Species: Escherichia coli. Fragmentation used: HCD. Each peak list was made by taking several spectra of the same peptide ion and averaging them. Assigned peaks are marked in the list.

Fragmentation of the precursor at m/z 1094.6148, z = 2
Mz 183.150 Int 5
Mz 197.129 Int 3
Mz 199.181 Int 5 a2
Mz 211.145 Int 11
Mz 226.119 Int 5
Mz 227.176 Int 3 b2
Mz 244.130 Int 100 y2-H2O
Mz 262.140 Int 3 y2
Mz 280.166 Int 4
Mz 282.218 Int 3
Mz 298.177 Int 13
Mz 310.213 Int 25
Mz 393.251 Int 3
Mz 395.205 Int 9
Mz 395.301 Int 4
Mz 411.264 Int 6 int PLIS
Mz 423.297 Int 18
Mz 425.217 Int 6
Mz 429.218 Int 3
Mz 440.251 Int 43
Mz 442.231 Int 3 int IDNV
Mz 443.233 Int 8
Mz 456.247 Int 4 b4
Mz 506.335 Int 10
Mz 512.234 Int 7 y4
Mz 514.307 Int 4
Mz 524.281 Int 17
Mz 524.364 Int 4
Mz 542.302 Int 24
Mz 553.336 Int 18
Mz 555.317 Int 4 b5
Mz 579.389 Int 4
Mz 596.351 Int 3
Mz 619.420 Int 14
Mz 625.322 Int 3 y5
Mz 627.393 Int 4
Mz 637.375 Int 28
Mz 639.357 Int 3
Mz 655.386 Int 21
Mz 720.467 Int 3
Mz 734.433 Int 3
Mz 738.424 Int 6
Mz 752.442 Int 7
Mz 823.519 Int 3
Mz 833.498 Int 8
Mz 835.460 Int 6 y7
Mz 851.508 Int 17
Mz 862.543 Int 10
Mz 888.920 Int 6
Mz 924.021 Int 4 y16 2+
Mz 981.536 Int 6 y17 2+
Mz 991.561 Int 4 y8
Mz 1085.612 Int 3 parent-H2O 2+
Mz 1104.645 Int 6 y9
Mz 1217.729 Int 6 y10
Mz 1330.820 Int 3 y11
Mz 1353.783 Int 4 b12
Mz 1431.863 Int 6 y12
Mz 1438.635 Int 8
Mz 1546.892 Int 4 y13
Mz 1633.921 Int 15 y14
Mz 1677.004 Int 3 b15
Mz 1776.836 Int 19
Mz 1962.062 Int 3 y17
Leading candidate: LIDNVSDTLILRPLISYDK
Estimated confidence: very high
PTMs: none
Calculated mass: 2187.2151 Da
Cleavages seen: 14 of 18
Protein: tRNA sulfurtransferase (thiI, P77718)
Organism: Escherichia coli